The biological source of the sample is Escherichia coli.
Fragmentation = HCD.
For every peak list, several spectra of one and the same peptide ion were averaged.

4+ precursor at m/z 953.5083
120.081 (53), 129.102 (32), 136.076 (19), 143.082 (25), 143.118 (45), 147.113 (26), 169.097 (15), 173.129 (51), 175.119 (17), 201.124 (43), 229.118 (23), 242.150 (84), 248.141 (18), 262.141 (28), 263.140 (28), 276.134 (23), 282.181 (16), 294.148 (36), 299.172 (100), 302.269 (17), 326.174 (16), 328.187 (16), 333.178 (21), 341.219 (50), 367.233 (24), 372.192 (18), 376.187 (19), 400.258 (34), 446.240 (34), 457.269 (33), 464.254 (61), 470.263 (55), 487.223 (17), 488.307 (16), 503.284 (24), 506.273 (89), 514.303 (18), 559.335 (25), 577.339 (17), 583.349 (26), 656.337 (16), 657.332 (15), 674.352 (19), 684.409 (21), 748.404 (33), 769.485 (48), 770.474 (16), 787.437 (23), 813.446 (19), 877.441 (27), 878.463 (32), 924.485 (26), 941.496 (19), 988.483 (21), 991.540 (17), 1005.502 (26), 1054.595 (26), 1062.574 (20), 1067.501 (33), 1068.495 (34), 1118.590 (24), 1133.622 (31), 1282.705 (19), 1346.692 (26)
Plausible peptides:
1) LSHLRFVVHIARN[Deamidated]YAGYGLPQADLIQEGNIGLM[Oxidation]K (probable, 90%)
PTMs: deamidation on N13 and oxidation on M33
Formula: C172H272N48O48S
Calculated mass: 3810.0039 Da
Share of listed intensity explained: 42%
Backbone bonds with an ion: 12 of 33
Protein match: RNA polymerase sigma factor RpoH (rpoH, P0AGB3)
Stretches of unproven order: L1-S2, H3-G18, L19-P20, Q21-A22, D23-L24, G28-N29, G31-L32
Assignments: 120.081 = imm. F, 129.102 = y1-18, 136.076 = imm. Y, 147.113 = y1, 173.129 = a2, 201.124 = b2, 276.134 = y2-18, 294.148 = y2, 400.258 = y4-64, 446.240 = y4-18, 464.254 = y4, 470.263 = int. DLIQ, 577.339 = y5, 674.352 = y6-17, 684.409 = y7-64, 748.404 = y7, 813.446 = y8-64, 877.441 = y8, 878.463 = y16^2+, 941.496 = y9-64, 1005.502 = y9, 1054.595 = y10-64, 1118.590 = y10, 1133.622 = b20^2+, 1282.705 = y12-64, 1346.692 = y12